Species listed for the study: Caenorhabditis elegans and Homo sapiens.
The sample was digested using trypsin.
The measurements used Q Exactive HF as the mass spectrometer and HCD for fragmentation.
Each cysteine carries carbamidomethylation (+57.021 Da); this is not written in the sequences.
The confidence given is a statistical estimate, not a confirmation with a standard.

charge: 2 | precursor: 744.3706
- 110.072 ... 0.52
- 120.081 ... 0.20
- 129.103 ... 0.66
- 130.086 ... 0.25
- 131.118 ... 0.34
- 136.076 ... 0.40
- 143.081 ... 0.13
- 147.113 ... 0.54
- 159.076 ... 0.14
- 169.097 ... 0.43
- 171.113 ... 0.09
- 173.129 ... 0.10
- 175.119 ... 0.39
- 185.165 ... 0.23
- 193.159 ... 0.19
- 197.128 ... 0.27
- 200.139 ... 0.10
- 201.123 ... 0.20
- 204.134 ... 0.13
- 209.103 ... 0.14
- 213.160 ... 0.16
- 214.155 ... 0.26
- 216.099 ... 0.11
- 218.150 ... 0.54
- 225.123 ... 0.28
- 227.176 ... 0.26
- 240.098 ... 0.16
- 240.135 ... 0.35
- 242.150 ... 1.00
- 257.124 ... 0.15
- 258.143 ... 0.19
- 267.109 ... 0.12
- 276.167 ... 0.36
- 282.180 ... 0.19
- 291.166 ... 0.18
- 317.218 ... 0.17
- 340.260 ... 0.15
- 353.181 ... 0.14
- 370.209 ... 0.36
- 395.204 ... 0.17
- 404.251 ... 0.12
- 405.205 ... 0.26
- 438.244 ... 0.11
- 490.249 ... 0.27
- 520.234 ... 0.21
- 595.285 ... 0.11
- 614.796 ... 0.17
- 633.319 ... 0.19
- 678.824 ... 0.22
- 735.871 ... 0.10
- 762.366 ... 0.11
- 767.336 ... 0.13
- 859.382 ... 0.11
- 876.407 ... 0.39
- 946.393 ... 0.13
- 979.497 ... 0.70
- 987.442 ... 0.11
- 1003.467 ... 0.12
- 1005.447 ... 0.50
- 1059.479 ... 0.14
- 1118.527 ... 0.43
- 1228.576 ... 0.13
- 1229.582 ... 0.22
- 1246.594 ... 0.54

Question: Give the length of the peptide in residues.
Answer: Residue count: 12.

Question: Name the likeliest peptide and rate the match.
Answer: IQQLENELDETR - 99%

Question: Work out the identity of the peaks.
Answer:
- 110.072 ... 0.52 [unassigned]
- 120.081 ... 0.20 [unassigned]
- 129.103 ... 0.66 [unassigned]
- 130.086 ... 0.25 [unassigned]
- 131.118 ... 0.34 [unassigned]
- 136.076 ... 0.40 [unassigned]
- 143.081 ... 0.13 [unassigned]
- 147.113 ... 0.54 [unassigned]
- 159.076 ... 0.14 [unassigned]
- 169.097 ... 0.43 [unassigned]
- 171.113 ... 0.09 [unassigned]
- 173.129 ... 0.10 [unassigned]
- 175.119 ... 0.39 [y1]
- 185.165 ... 0.23 [unassigned]
- 193.159 ... 0.19 [unassigned]
- 197.128 ... 0.27 [unassigned]
- 200.139 ... 0.10 [unassigned]
- 201.123 ... 0.20 [unassigned]
- 204.134 ... 0.13 [unassigned]
- 209.103 ... 0.14 [unassigned]
- 213.160 ... 0.16 [unassigned]
- 214.155 ... 0.26 [a2]
- 216.099 ... 0.11 [unassigned]
- 218.150 ... 0.54 [unassigned]
- 225.123 ... 0.28 [b2-NH3]
- 227.176 ... 0.26 [unassigned]
- 240.098 ... 0.16 [unassigned]
- 240.135 ... 0.35 [unassigned]
- 242.150 ... 1.00 [b2]
- 257.124 ... 0.15 [unassigned]
- 258.143 ... 0.19 [unassigned]
- 267.109 ... 0.12 [unassigned]
- 276.167 ... 0.36 [y2]
- 282.180 ... 0.19 [unassigned]
- 291.166 ... 0.18 [unassigned]
- 317.218 ... 0.17 [unassigned]
- 340.260 ... 0.15 [unassigned]
- 353.181 ... 0.14 [b3-NH3]
- 370.209 ... 0.36 [b3]
- 395.204 ... 0.17 [unassigned]
- 404.251 ... 0.12 [unassigned]
- 405.205 ... 0.26 [y3]
- 438.244 ... 0.11 [unassigned]
- 490.249 ... 0.27 [unassigned]
- 520.234 ... 0.21 [y4]
- 595.285 ... 0.11 [unassigned]
- 614.796 ... 0.17 [y10-H2O^2]
- 633.319 ... 0.19 [y5]
- 678.824 ... 0.22 [y11-H2O^2]
- 735.871 ... 0.10 [unassigned]
- 762.366 ... 0.11 [y6]
- 767.336 ... 0.13 [unassigned]
- 859.382 ... 0.11 [y7-NH3]
- 876.407 ... 0.39 [y7]
- 946.393 ... 0.13 [unassigned]
- 979.497 ... 0.70 [unassigned]
- 987.442 ... 0.11 [y8-H2O]
- 1003.467 ... 0.12 [unassigned]
- 1005.447 ... 0.50 [y8]
- 1059.479 ... 0.14 [unassigned]
- 1118.527 ... 0.43 [y9]
- 1228.576 ... 0.13 [y10-H2O]
- 1229.582 ... 0.22 [y10-NH3]
- 1246.594 ... 0.54 [y10]

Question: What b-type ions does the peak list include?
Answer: b2 and b3.

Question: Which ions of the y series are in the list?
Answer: y1, y2, y3, y4, y5, y6, y7, y8, y9 and y10.